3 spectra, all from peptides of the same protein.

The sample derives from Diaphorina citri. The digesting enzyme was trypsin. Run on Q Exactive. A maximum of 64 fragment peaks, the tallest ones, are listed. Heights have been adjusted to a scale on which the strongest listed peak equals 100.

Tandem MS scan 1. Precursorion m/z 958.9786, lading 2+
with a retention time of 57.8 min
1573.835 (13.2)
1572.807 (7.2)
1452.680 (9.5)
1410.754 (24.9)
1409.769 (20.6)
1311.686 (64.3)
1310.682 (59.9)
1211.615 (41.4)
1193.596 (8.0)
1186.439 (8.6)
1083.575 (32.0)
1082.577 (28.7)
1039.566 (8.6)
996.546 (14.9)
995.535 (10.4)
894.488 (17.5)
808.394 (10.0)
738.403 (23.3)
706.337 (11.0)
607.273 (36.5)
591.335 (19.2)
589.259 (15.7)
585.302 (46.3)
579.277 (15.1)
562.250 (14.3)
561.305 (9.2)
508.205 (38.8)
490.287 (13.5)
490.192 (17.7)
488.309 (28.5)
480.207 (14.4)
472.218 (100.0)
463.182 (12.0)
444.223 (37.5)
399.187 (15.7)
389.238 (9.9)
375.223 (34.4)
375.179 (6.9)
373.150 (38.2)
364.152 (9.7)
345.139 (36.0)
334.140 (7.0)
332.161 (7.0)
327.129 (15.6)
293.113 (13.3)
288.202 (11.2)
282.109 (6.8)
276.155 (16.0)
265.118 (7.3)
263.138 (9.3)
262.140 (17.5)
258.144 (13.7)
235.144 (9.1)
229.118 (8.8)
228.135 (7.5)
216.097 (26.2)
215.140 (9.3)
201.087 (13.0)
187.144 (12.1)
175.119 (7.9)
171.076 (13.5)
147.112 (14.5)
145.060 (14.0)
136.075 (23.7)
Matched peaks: 136.075 [imm Y]; 145.060 [b2]; 147.112 [y1]; 187.144 [TI-CO internal]; 201.087 [AE internal]; 215.140 [TI internal]; 216.097 [b3]; 229.118 [VE internal]; 235.144 [YV-CO internal]; 258.144 [y2-H2O]; 263.138 [YV internal]; 265.118 [EY-CO internal]; 276.155 [y2]; 293.113 [EY internal]; 327.129 [b4-H2O]; 345.139 [b4]; 364.152 [AEY internal]; 389.238 [y3]; 480.207 [a5]; 490.192 [b5-H2O]; 490.287 [y4]; 508.205 [b5]; 579.277 [a6]; 589.259 [b6-H2O]; 591.335 [y5]; 607.273 [b6]; 706.337 [b7]; 738.403 [y6]; 894.488 [y8]; 995.535 [y9]; 1082.577 [y10]; 1083.575 [y10+i]; 1193.596 [y11-H2O]; 1211.615 [y11]; 1310.682 [y12]; 1311.686 [y12+i]; 1409.769 [y13]; 1572.807 [y14]
ID: SGAEYVVESTGVFTTIEK - very high

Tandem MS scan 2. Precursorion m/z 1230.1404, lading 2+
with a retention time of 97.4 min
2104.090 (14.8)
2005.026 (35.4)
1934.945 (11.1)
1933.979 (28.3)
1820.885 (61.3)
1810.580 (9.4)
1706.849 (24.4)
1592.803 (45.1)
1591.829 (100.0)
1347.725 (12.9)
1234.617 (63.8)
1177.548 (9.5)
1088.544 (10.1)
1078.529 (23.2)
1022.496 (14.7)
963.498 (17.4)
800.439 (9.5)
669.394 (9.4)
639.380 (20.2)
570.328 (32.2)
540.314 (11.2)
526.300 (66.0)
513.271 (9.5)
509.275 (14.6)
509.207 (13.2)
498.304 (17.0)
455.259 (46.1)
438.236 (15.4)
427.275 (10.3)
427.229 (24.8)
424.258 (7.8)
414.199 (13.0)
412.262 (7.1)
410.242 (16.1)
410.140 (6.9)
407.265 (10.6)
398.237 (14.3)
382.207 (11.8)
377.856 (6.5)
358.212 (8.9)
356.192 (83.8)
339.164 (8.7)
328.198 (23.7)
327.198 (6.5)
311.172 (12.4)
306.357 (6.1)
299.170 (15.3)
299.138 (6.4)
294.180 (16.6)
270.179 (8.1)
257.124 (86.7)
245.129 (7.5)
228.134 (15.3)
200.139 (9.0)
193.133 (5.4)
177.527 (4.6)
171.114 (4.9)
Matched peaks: 171.114 [VA internal]; 200.139 [QV-CO internal]; 228.134 [QV internal]; 245.129 [PF internal]; 257.124 [b3]; 270.179 [VVA internal]; 294.180 [y2]; 299.170 [AQV internal]; 328.198 [a4]; 339.164 [b4-NH3]; 356.192 [b4]; 358.212 [PFI internal]; 398.237 [AQVV internal]; 407.265 [y3]; 410.140 [DYM internal]; 414.199 [AIND internal]; 438.236 [b5-NH3]; 455.259 [b5]; 498.304 [a6]; 509.207 [VDYM internal]; 509.275 [b6-NH3]; 526.300 [b6]; 570.328 [y4]; 639.380 [b7]; 669.394 [y5]; 800.439 [y6]; 963.498 [y7]; 1078.529 [y8]; 1234.617 [y10]; 1347.725 [y11]; 1591.829 [y13]; 1706.849 [y14]; 1820.885 [y15]; 1933.979 [y16]; 2005.026 [y17]; 2104.090 [y18]
ID: GAQVVAINDPFIGVDYMVYLFK - very high

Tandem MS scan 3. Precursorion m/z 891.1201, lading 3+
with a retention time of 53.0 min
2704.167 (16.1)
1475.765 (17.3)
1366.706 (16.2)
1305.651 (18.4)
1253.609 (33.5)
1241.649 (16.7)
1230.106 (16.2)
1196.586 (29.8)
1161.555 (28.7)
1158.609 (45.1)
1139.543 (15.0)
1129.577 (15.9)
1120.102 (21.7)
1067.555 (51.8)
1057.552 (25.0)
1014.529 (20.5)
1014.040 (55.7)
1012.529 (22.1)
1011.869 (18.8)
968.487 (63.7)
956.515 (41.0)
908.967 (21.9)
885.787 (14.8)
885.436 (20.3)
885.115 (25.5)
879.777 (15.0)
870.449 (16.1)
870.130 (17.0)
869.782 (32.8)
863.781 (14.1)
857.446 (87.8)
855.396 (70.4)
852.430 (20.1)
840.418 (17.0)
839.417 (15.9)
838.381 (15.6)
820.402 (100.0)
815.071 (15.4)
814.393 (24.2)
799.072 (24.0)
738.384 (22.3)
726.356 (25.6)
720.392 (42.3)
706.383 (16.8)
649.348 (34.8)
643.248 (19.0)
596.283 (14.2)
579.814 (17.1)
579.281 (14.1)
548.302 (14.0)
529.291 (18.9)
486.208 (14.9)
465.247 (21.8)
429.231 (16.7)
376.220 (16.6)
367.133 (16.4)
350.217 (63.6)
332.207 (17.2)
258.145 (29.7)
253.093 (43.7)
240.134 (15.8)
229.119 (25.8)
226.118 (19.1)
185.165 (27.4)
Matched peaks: 185.165 [a2]; 229.119 [VE internal]; 253.093 [HD internal]; 258.145 [y2-NH3]; 332.207 [b3-H2O]; 350.217 [b3]; 367.133 [HDN internal]; 376.220 [y3]; 429.231 [y8(2+)]; 465.247 [b4]; 529.291 [y10(2+)]; 548.302 [y5]; 579.281 [b5]; 579.814 [y11(2+)]; 649.348 [y6]; 706.383 [y14-CH4SO(2+)]; 720.392 [y7]; 726.356 [b6]; 738.384 [y14(2+)]; 820.402 [y22(3+)]; 838.381 [b7-NH3]; 840.418 [y8-NH3]; 852.430 [y16(2+)]; 855.396 [b7]; 857.446 [y8]; 869.782 [parent-CH4SO(3+)]; 885.115 [parent-H2O(3+)]; 885.436 [parent-NH3(3+)]; 908.967 [y17(2+)]; 956.515 [y9]; 968.487 [b8]; 1057.552 [y10]; 1067.555 [b9]; 1139.543 [b21-H2O(2+)]; 1158.609 [y11]; 1161.555 [y21(2+)]; 1196.586 [b10]; 1230.106 [y22(2+)]; 1241.649 [y12-CH4SO]; 1253.609 [b11]; 1305.651 [y12]; 1366.706 [b12]; 1475.765 [y14]
ID: VIHDNFEIVEGLM[Oxidation]TTVHATTATQK - very high

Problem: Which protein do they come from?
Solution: Glyceraldehyde-3-phosphate dehydrogenase (LOC103516640, A0A1S4EKC4).

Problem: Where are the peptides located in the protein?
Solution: GAQVVAINDPFIGVDYMVYLFK (24-45), SGAEYVVESTGVFTTIEK (87-104), VIHDNFEIVEGLMTTVHATTATQK (160-183).

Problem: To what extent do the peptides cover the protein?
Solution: Together they cover 64 out of 332 residues (19%).